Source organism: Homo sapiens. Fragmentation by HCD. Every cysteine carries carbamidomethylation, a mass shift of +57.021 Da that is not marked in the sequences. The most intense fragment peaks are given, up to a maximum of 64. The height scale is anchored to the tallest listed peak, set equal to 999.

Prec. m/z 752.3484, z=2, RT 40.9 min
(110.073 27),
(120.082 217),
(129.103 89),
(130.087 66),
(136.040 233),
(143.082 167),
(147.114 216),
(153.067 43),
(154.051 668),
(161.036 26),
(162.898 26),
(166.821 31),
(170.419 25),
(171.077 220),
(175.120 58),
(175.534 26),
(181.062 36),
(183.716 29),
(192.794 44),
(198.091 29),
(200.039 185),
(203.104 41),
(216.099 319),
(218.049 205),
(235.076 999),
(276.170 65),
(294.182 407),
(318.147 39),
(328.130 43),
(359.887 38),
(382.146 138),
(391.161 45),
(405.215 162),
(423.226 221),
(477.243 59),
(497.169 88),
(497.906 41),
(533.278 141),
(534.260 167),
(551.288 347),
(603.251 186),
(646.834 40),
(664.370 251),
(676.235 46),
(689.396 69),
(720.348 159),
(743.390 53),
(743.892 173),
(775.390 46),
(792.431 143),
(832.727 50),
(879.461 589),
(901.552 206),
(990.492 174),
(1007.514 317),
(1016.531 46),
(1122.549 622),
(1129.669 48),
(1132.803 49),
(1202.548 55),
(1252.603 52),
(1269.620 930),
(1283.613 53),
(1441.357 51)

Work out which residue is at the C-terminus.
Lysine (K)

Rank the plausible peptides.
SM[+15.9949]FDQSQIQEFK
Probability correct: 0.99

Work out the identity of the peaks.
y1 at 147.114, y2 at 294.182, y3 at 423.226, y4 at 551.288, y5 at 664.370, y6 at 792.431, y7 at 879.461, y8 at 1007.514, y9 at 1122.549, y10 at 1269.620, b2 at 235.076, b3 at 382.146, b4 at 497.169, y1-18 at 129.103, y1-17 at 130.087, y2-18 at 276.170, y3-18 at 405.215, y4-18 at 533.278, y4-17 at 534.260, y8-17 at 990.492, y10-17 at 1252.603, b2-64 at 171.077, b3-64 at 318.147, precursor-64^2+ at 720.348, internal-QS at 216.099, internal-FDQ at 391.161, imm. F at 120.082

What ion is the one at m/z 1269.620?
m/z: 1269.620 | Ion: y10 | Description: the last 10 residues (FDQSQIQEFK), charge 1+